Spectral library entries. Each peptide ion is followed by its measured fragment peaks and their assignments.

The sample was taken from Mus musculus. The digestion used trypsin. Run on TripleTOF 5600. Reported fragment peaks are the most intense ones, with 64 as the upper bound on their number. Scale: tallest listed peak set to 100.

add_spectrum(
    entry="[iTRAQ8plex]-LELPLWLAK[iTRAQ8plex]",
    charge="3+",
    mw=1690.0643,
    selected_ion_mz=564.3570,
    ions={130.06: 19, 132.08: 17, 141.10: 12, 143.10: 10, 145.11: 18, 147.11: 10, 157.13: 7, 159.09: (100, "imm. W"), 160.09: 8, 170.06: 7, 183.15: 11, 187.08: 7, 201.18: 39, 203.18: 20, 205.19: 10, 211.15: 7, 219.20: 15, 221.19: 7, 226.12: 7, 272.17: 10, 283.15: 8, 302.17: 4, 304.22: 5, 305.20: 11, 323.23: 6, 390.30: (7, "a1"), 397.23: 6, 412.24: 5, 417.30: 7, 418.30: (40, "b1"), 451.31: 35, 451.34: 9, 452.33: 8, 489.33: 7, 519.34: (11, "a2"), 522.34: 41, 522.36: (37, "y2"), 522.38: 6, 546.33: 7, 546.36: 8, 547.34: (94, "b2"), 579.38: 5, 614.41: 5, 632.43: (19, "a3"), 635.42: 8, 635.44: (18, "y3"), 635.47: 9, 659.44: 6, 660.41: (94, "b3"), 660.44: 30, 727.50: 4, 751.41: 9, 757.48: (16, "b4"), 771.46: 18, 821.51: (10, "y4"), 842.56: 9, 869.55: 6, 870.57: (69, "b5"), 927.59: 8, 983.63: 6, 1011.53: 5, 1028.63: 8, 1029.65: 6, 1056.65: (14, "b6")}
)
Estimated probability: 99%